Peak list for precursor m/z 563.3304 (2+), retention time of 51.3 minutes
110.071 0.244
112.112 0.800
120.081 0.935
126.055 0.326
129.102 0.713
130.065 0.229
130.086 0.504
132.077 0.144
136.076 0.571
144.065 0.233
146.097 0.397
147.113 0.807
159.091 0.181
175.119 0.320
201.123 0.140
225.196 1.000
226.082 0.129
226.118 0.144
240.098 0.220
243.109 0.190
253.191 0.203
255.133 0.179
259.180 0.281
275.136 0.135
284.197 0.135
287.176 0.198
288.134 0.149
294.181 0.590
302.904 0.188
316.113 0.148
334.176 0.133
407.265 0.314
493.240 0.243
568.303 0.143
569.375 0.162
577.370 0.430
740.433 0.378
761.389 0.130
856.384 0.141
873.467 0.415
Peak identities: 147.113: y1+, 873.467: y8+, 253.191: b2+, 568.303: b5+, 129.102: y1-H2O+, 130.086: y1-NH3+, 740.433: y7-H2O+, 112.112: a1+, 225.196: a2+, 316.113: int(DEA)
Best candidate: (+26)-LLDEAIQAVK - 0.35
Observed mass: 1124.646 Da

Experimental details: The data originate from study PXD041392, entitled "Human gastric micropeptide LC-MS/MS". The sample was obtained from Homo sapiens. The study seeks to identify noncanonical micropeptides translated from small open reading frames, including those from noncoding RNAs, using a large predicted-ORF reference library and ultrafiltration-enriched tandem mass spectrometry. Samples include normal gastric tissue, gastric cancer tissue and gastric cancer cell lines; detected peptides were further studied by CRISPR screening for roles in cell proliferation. The sample: extract: 3-10 kDa ultrafiltration fraction. The proteins had been digested by trypsin. The peptide ions were fragmented by HCD; the mass spectrometer was Orbitrap Fusion Lumos.